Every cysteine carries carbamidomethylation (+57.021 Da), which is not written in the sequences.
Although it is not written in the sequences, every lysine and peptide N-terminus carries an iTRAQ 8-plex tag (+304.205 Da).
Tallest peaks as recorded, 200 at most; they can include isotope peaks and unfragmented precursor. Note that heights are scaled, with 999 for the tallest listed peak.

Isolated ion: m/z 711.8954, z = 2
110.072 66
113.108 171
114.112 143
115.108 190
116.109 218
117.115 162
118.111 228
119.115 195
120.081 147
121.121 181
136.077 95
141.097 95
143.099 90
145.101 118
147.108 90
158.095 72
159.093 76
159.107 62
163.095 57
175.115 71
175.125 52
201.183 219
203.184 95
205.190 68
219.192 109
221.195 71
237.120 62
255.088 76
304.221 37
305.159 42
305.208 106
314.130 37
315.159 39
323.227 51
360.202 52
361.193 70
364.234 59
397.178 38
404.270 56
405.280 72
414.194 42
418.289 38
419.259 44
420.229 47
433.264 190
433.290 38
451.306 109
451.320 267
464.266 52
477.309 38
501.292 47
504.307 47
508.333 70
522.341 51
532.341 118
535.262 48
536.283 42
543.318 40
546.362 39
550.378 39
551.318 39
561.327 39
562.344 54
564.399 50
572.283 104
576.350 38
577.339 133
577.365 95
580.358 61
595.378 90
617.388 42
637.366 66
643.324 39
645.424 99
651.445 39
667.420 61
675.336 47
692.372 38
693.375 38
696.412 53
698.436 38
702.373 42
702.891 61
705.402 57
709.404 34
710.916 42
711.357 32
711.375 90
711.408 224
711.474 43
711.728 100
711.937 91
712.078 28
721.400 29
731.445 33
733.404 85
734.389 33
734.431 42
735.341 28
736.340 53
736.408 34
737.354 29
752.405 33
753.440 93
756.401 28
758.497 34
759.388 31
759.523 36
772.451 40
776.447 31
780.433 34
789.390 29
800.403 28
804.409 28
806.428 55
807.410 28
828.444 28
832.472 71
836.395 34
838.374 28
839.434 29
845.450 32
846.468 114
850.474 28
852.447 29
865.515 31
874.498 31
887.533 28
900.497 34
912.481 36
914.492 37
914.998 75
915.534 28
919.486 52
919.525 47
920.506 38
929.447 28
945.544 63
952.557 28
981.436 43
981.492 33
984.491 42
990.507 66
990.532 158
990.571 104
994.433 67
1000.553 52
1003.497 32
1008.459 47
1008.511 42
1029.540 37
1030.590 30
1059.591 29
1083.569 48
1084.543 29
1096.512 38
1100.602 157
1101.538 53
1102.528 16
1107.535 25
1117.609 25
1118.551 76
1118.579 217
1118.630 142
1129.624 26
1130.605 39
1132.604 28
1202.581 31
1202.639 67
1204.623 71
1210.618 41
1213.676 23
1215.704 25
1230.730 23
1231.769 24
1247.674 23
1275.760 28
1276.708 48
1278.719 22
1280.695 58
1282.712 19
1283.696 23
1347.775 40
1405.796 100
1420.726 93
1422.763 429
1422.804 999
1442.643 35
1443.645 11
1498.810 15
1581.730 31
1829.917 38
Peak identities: 113.108 -> reporter ion | 114.112 -> reporter ion | 115.108 -> reporter ion | 116.109 -> reporter ion | 117.115 -> reporter ion | 118.111 -> reporter ion | 119.115 -> reporter ion | 121.121 -> reporter ion | 158.095 -> y(1)-NH3 | 175.115 -> y(1) | 305.159 -> y(2)-NH3 | 305.208 -> cleaved tag | 405.280 -> a(1) | 433.264 -> b(1) | 464.266 -> y(4) | 504.307 -> b(2) | 577.339 -> y(5) | 617.388 -> b(3) | 675.336 -> y(6)-NH3 | 692.372 -> y(6) | 702.891 -> precursor-H2O 2+ | 731.445 -> b(4) | 789.390 -> y(7)-NH3 | 806.428 -> y(7) | 828.444 -> b(5)-H2O | 846.468 -> b(5) | 919.486 -> y(8) | 990.532 -> y(9) | 1030.590 -> b(7)
ID: QALNDLAAFR (90%)
Calculated mass: 1421.7934 Da
Share of listed intensity explained: 22%
Bond coverage: 8 of 9
Observed mass: 1421.776 Da

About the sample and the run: Sample: Arachis hypogaea. The sample: run type: fraction series; material: shell; extract: high-pH reversed-phase peptide fraction; itraq channels: mixed treatment conditions. Cleaved with trypsin. Source instrument: TripleTOF 5600.